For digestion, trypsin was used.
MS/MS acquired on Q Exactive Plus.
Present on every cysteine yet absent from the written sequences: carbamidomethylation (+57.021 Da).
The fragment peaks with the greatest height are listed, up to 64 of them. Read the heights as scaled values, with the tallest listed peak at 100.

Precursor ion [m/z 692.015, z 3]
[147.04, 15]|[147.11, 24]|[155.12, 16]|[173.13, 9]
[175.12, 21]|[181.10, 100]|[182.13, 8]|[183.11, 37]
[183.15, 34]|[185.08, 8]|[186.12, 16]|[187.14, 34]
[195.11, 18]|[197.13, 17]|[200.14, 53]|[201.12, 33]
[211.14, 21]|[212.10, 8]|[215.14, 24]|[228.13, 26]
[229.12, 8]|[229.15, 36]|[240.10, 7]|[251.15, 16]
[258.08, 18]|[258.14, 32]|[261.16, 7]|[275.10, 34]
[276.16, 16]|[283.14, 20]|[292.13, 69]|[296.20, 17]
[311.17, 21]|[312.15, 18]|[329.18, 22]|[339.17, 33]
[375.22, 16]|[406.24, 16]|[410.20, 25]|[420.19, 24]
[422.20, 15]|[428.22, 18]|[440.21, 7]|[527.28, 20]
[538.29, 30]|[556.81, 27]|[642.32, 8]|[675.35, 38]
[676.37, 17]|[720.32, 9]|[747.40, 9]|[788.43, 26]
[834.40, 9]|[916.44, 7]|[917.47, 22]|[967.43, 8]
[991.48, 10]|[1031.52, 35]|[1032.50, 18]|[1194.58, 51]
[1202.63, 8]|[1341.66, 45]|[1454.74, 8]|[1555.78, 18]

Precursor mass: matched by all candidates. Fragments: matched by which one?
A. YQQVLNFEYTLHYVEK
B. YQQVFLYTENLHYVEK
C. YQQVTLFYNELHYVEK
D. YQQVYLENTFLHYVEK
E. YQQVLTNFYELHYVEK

YQQVTLFYNELHYVEK, option C. How many b and y ions match? 9 for A, 10 for B, 14 for C, 9 for D and 11 for E.

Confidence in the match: confident, 99%
Interpreted peaks:
147.11	y1
276.16	y2
375.22	y3
538.29	y4
675.35	y5
788.43	y6
917.47	y7
1031.52	y8
1194.58	y9
1341.66	y10
1454.74	y11
1555.78	y12
292.13	b2
420.19	b3
258.14	y2-H2O
275.10	b2-NH3
311.17	internal QVT-H2O
329.18	internal QVT